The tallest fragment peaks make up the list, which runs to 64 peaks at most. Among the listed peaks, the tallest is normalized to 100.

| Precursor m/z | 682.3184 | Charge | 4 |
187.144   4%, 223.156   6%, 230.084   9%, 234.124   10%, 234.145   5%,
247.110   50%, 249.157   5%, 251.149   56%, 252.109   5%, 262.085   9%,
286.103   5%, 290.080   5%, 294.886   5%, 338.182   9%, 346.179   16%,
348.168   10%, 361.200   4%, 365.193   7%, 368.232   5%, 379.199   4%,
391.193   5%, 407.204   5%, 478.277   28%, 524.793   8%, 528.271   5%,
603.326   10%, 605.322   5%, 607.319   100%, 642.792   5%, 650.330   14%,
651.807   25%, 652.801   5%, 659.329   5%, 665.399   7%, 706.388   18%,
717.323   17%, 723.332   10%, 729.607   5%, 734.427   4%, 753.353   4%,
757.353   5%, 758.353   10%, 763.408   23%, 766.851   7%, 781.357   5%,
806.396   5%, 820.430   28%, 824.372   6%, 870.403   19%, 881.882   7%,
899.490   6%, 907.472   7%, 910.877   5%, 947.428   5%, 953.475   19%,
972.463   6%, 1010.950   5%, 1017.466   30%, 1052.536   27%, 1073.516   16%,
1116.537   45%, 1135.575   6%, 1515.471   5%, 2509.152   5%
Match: LHSSPQMAAQHNMVDDGSGGVEIW[Trp->Kynurenin]R [90%]
Intensity explained: 49% | Backbone bonds with an ion: 16 of 24 | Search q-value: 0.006 | Species: Mus musculus | Observed mass: 2725.244 Da | Residues the ladder does not order: L1-H2, S4-Q6, A8-N12, W24-R25
Ion assignments:
365.19,y_2
478.28,y_3
607.32,y_4
706.39,y_5
763.41,y_6
820.43,y_7
907.47,y_8
251.15,b_2
338.18,b_3
650.33,b_6
781.36,b_7
391.19,b_7++
651.81,b_12++
717.32,b_13++
766.85,b_14++
824.37,b_15++
881.88,b_16++
348.17,y_2-NH3
407.20,b_4-H2O
642.79,b_12-H2O++
758.35,b_14-NH3++
223.16,a_2
252.11,int(HN)

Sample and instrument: The sample is from Mus musculus. Sample details: strain: Pkd1 flox/flox; Pax8rtTA; TetOCre; material: primary kidney cell culture; extract: anti-Anks3 immunoprecipitate, 75 kDa gel band. The proteins had been digested by trypsin. Instrument for these spectra: Q Exactive Plus.